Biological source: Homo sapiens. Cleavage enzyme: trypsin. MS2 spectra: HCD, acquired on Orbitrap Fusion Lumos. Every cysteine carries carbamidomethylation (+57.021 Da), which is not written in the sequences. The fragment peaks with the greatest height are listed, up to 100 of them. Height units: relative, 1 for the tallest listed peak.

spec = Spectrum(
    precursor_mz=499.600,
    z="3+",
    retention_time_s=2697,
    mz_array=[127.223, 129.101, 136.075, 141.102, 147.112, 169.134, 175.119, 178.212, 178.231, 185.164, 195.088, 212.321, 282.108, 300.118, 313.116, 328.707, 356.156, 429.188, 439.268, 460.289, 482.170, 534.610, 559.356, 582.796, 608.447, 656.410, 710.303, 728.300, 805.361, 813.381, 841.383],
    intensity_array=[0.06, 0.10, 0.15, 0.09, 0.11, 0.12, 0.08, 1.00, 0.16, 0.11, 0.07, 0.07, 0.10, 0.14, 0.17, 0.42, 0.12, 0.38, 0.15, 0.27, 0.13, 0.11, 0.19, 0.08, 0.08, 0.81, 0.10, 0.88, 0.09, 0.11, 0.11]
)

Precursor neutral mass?
1495.778 Da, the result of (m/z minus 1.00728) times 3.

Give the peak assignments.
147.112 -> y1, 460.289 -> y3, 559.356 -> y4, 656.410 -> y5, 328.707 -> y5^2+, 195.088 -> b2, 429.188 -> b4, 728.300 -> b7, 841.383 -> b8, 129.101 -> y1-18, 282.108 -> int PSD-18, 300.118 -> int PSD, 439.268 -> int PVK(gg), 136.075 -> imm. Y

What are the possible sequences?
#1 HGYAPSDLPVK(gg)AK, 0.95

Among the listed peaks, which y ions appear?
y1, y3, y4 and y5.

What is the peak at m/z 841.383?
The identity of the m/z 841.383 peak is b8: the first 8 residues (HGYAPSDL), charge 1+.

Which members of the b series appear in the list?
b2, b4, b7 and b8.

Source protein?
General transcription factor 3C polypeptide 5 (GTF3C5, Q9Y5Q8), residues 329 to 341.